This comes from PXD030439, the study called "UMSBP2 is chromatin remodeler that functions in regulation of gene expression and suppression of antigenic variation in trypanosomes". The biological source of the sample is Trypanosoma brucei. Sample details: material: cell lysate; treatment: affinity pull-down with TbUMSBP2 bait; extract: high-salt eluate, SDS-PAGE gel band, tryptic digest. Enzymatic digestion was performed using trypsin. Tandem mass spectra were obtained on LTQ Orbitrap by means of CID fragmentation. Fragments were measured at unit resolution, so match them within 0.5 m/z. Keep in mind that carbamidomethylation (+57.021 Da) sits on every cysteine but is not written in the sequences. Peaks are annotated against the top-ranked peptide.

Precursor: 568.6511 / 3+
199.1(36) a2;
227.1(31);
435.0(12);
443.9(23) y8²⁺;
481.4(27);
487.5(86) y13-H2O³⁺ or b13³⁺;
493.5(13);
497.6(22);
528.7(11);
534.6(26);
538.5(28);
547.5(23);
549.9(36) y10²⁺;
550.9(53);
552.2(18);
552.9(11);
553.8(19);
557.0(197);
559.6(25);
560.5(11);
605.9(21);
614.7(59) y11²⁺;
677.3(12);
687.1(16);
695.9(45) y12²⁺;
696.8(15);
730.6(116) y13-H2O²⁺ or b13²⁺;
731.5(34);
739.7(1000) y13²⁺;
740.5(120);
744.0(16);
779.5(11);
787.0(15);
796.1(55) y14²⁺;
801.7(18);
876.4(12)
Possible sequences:
* LLSYEVIADRDGKPK	high, 99%
Modified residues: none | Theoretical neutral mass: 1702.9254 Da | Error: +3.6 ppm | Explained intensity: 64% | Protein: Glucose-regulated protein 78, putative (Tb11.02.5450, Q384Q5) | Position in protein: 117-131 | Taxon: Trypanosoma brucei | Measured neutral mass: 1702.931 Da | Residues the ladder does not order: V6-I7, A8-K15